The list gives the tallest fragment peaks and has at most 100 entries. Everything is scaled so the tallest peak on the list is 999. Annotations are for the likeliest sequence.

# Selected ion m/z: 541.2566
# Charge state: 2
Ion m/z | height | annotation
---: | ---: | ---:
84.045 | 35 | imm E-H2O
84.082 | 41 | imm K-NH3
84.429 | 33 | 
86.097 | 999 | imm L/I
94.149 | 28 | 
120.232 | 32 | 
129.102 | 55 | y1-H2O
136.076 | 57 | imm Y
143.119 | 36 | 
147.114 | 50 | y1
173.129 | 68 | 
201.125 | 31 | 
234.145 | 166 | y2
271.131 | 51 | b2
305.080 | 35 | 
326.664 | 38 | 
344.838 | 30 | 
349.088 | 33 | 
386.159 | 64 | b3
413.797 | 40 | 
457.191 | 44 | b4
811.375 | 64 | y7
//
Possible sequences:
* [Formyl]-ELDAVYESK (highly likely, 90%)
PTMs: formylation on the N-terminus
Formula: C47H72N10O19
Theoretical neutral mass: 1080.4975 Da
Mass error: +1.0 ppm
From protein: Large ribosomal subunit protein uL4 C-terminal domain-containing protein (SMACR_02606, A0A8S9A057)
Protein positions: 262-270
Protein's organism: Sordaria macrospora
Order taken from the database: E1-L2, V5-E7

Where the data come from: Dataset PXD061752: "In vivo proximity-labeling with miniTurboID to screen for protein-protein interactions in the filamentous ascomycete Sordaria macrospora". The origin of the sample is Sordaria macrospora. Recorded for this sample: material: mycelium, biotin affinity-enriched proteins; medium: Biomalt maize medium. enzyme=trypsin. Which instrument? Q Exactive HF. The software merged each recognised isotope cluster into one peak at charge 1.